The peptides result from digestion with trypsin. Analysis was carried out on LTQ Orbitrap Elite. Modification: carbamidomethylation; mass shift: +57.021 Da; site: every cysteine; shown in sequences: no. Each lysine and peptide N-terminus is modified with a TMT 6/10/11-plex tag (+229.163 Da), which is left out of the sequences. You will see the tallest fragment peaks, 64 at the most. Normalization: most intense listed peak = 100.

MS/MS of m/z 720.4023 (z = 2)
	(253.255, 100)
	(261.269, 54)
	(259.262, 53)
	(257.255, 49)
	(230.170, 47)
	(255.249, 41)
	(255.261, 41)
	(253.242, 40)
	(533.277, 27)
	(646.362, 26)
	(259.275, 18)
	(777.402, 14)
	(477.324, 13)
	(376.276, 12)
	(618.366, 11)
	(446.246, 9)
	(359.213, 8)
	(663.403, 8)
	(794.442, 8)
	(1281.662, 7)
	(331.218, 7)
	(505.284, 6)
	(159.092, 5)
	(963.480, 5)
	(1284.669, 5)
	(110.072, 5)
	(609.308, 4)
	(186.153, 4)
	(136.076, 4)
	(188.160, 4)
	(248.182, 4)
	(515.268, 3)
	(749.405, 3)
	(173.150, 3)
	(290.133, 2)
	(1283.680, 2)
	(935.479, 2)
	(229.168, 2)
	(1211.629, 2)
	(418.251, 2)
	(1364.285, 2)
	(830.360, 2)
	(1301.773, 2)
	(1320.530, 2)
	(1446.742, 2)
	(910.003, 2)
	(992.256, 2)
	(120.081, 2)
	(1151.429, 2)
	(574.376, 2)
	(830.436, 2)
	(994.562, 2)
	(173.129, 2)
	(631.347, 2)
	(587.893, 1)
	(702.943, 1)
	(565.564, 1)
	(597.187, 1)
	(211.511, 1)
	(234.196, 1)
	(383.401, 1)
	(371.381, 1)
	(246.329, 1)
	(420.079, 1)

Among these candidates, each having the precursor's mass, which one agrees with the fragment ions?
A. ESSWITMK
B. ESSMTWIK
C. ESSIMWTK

C
Matched b and y fragment ions: 5 for A, 5 for B and 11 for C.

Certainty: 99%
Fragment assignments:
- imm(W), 159.092
- tag ion, 230.170
- a1, 331.218
- b1, 359.213
- y1, 376.276
- a2, 418.251
- b2, 446.246
- y2, 477.324
- a3, 505.284
- b3-H2O, 515.268
- b3, 533.277
- a4, 618.366
- b4, 646.362
- y3, 663.403
- a5, 749.405
- b5, 777.402
- y4, 794.442
- b6, 963.480
- y6, 994.562